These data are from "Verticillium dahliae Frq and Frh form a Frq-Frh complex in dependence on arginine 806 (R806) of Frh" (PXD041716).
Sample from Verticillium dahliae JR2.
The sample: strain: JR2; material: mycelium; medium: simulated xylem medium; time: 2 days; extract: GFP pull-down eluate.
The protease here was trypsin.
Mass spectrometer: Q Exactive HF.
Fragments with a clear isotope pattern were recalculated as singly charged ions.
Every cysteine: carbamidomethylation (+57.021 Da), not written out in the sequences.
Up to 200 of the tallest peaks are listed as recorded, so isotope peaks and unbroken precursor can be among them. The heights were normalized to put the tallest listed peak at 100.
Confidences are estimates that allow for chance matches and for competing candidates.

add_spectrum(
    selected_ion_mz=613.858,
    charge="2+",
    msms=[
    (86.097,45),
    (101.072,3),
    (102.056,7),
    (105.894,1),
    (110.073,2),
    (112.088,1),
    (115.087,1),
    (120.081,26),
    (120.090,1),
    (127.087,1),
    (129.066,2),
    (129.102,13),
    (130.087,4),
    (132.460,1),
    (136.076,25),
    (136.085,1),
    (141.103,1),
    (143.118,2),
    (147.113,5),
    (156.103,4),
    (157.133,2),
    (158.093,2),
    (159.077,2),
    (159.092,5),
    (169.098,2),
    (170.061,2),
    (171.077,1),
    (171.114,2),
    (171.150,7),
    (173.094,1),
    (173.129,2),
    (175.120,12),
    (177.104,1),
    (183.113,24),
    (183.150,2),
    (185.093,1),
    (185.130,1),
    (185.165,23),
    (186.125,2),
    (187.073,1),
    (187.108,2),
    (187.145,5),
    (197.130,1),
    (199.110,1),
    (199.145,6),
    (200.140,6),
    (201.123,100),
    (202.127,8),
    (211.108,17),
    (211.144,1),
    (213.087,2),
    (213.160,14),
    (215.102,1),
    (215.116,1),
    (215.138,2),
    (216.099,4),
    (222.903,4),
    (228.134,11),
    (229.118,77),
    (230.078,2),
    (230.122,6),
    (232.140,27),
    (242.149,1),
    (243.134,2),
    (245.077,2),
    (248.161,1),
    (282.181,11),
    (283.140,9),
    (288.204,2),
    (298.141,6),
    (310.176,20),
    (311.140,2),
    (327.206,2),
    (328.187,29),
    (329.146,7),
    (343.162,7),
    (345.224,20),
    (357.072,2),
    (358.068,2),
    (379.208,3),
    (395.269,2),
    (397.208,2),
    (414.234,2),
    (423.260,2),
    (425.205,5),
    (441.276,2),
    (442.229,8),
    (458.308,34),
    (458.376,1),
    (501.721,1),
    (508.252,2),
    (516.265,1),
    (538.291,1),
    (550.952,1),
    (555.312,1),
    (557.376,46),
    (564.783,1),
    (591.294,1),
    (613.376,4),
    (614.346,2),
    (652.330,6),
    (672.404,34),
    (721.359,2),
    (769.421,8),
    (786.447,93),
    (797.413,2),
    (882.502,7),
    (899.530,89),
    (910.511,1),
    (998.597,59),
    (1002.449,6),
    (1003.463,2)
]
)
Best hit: EVVLNDVLLGR
Probability: 99%
Modified residues: none
Cleavages seen: 9 of 10
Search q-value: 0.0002
Order taken from the database: E1-V2
Peak labels:
| m/z | ion |
|---|---|
| 175.120 | y1+ |
| 232.140 | y2+ |
| 345.224 | y3+ |
| 458.308 | y4+ |
| 557.376 | y5+ |
| 672.404 | y6+ |
| 786.447 | y7+ |
| 899.530 | y8+ |
| 998.597 | y9+ |
| 229.118 | b2+ |
| 328.187 | b3+ |
| 555.312 | b5+ |
| 158.093 | y1-NH3+ |
| 215.116 | y2-NH3+ |
| 211.108 | b2-H2O+ |
| 310.176 | b3-H2O+ |
| 423.260 | b4-H2O+ |
| 538.291 | b5-NH3+ |
| 652.330 | b6-H2O+ |
| 102.056 | a1+ |
| 201.123 | a2+ |
| 143.118 | internal LG-CO |
| 171.114 | internal LG |
| 171.150 | internal VV-CO |
| 185.165 | internal VL-CO |
| 187.108 | internal DV-CO |
| 199.145 | internal VV |
| 200.140 | internal LN-CO |
| 213.160 | internal VL |
| 215.102 | internal DV |
| 228.134 | internal LN |
| 230.078 | internal ND |
| 329.146 | internal NDV |
| 343.162 | internal LND |
| 442.229 | internal VLND |
| 86.097 | imm. L/I |
| 112.088 | imm. R-NH3 |
| 202.127 | a2+ iso1 |
| 230.122 | b2+ iso1 |